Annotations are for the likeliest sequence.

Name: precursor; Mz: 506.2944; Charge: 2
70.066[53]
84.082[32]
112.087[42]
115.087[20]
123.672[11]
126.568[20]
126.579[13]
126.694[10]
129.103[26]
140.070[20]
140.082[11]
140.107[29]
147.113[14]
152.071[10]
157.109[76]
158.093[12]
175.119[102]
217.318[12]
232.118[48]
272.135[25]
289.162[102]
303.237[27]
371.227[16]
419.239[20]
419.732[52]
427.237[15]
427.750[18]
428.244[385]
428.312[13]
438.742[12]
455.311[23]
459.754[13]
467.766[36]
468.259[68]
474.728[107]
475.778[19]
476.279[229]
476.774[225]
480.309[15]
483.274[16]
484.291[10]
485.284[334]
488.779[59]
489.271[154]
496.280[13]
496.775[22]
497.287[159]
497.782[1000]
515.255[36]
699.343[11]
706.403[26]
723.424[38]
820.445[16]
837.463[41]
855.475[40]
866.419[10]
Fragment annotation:
497.782,p-17(2+)
428.244,y7(2+)
497.287,p-18(2+)
289.162,y2
175.119,y1
157.109,y1-18
70.066,immonium P
419.732,y7-17(2+)
112.087,immonium R-17
837.463,b7
855.475,y7
723.424,b6
515.255,y4
706.403,b6-17
272.135,y2-17
419.239,b7(2+)
820.445,b7-17
480.309,b4-17
158.093,y1-17
Top hit: RAIRPENR
Est. probability: 0.95
Alternatives: none found
Modified residues: none | Chemical formula: C41H74N18O12 | Error: +0.9 ppm | Explained intensity: 56% | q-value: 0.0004 | Protein match: Emerin (EMD, P50402) | Order not shown by the fragments: A2-R4, P5-E6

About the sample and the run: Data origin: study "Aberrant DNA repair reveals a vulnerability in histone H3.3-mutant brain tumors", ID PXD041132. The sample derives from Homo sapiens. Sample conditions: strain: U2OS; material: cells (histone gel bands from total extract). Cleaved with trypsin. Instrument: Q Exactive HF (fragmentation by HCD).